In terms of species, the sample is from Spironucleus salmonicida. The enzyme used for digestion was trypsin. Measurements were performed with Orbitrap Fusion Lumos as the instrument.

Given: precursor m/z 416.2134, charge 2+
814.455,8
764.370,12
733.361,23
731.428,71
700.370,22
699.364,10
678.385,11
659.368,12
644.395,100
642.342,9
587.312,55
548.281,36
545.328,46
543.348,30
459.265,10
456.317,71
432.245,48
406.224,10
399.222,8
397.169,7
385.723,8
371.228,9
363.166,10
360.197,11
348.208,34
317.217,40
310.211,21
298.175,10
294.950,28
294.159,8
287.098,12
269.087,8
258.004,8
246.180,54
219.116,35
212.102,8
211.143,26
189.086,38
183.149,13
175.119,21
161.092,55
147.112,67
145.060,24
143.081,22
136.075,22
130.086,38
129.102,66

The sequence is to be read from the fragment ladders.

The precursor m/z of 416.2134 at charge 2+ translates to a neutral mass of 830.412 Da.

Start at 19.018 (water plus a proton) and follow the y series from the C-terminus:
y1 147.112: +128.094 = K
y2 246.180: +99.068 = V
y3 317.217: +71.037 = A
y4 432.245: +115.028 = D
y5 545.328: +113.083 = L/I
y6 659.368: +114.040 = N
Taking the last y ion from MH+ leaves 172.05 = a gap that fits D + G (order open)

What the steps support is <172.05>NLDAVK; they leave the rest open. L = Leu or Ile.

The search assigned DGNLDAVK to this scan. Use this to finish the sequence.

DG weighs 172.048, for the gap of 172.05.
Its calculated mass is 830.413 Da, and the precursor gives 830.412.

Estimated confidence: 99%
Fragment annotation: y1-H2O at 129.102, y1-NH3 at 130.086, a2 at 145.060, y1 at 147.112, y2 at 246.180, b3-H2O at 269.087, b3 at 287.098, y3 at 317.217, int(LDAV) at 399.222, y4 at 432.245, y5 at 545.328, y6-NH3 at 642.342, y6 at 659.368, y7-NH3 at 699.364